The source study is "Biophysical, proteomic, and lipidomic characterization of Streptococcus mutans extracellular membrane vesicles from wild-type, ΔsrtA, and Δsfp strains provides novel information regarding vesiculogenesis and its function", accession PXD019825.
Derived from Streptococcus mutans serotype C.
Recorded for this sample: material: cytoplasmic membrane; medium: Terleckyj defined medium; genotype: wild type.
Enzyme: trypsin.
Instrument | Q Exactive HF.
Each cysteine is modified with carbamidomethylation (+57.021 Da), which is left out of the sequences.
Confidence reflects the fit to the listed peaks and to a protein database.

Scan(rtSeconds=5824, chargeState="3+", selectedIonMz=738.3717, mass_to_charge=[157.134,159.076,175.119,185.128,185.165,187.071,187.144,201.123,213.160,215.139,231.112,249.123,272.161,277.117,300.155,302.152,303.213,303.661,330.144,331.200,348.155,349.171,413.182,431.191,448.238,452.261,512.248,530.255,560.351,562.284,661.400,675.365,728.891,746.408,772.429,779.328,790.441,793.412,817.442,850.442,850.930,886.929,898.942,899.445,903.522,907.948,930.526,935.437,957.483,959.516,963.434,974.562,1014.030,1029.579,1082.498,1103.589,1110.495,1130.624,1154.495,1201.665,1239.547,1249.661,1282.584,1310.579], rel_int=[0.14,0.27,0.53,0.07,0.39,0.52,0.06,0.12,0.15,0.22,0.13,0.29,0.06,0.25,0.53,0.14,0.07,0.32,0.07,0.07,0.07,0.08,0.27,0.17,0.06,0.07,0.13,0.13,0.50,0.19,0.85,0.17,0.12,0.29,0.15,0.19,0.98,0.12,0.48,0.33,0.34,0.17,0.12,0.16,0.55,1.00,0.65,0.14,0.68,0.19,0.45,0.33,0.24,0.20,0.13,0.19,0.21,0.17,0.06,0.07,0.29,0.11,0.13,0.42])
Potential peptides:
#1 GELVDNEALFEALETGTVKR, carrying a sodium ion in place of a proton (+21.982 Da) at an undetermined site | good
Source protein: D-3-phosphoglycerate dehydrogenase (IGS65_000500, A0AAX1K2S6)
Neutral mass: 2212.093 Da
Peak annotations:
157.134,internal AL-CO
159.076,a2
175.119,y1
185.128,internal AL
185.165,internal LV-CO
187.071,b2
201.123,internal TV
213.160,internal LV
249.123,internal FE-CO
272.161,a3
277.117,internal FE
300.155,b3
303.213,y2
330.144,internal FEA-H2O
331.200,y6^2+
348.155,internal FEA
452.261,y8^2+
560.351,y5
661.400,y6
772.429,y7-H2O
779.328,b7
790.441,y7
793.412,y14^2+
850.442,y15^2+
898.942,y16-H2O^2+
899.445,y16-NH3^2+
903.522,y8
907.948,y16^2+
935.437,a9
957.483,y17^2+
963.434,b9
974.562,y9
1014.030,y18^2+
1103.589,y10
1110.495,b10
1239.547,b11
1282.584,a12
1310.579,b12